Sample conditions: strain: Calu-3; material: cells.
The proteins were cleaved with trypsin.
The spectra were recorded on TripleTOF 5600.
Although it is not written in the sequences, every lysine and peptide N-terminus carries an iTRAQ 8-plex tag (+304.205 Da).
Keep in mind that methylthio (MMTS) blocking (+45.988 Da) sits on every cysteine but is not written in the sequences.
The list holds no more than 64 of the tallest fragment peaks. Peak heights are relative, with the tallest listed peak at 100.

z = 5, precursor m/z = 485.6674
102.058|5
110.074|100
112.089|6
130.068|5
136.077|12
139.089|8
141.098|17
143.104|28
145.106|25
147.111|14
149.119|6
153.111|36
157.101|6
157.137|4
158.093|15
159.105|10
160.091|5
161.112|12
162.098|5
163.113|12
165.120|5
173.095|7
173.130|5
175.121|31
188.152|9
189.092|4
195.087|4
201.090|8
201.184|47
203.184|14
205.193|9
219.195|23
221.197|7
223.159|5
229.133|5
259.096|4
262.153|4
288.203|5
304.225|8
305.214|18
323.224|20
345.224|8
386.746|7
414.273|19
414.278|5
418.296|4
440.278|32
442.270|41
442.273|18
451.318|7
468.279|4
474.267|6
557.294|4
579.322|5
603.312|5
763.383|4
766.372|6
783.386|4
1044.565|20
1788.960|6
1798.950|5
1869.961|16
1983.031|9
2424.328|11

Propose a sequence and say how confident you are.
HIAEEADRKYEEVAR
Estimated confidence: firm, 99%
Lower-ranked matches: none close

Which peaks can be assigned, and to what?
175.12 is y1 | 345.22 is y3 | 474.27 is y4 | 603.31 is y5 | 766.37 is y6 | 557.29 is y11^3+ | 1798.95 is y12 | 1869.96 is y13 | 1983.03 is y14 | 442.27 is b1 | 158.09 is y1-17 | 229.13 is y2-17 | 414.28 is a1 | 110.07 is imm(H) | 136.08 is imm(Y) | 305.21 is whole tag

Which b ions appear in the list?
b1.

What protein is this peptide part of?
Tropomyosin alpha-3 chain (TPM3, P06753), residues 154 to 168 (shared; other genes: 1).

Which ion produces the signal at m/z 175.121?
m/z 175.121: y1, the last residue (R), charge 1+.

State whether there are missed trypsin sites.
2 missed, following R8 and K9.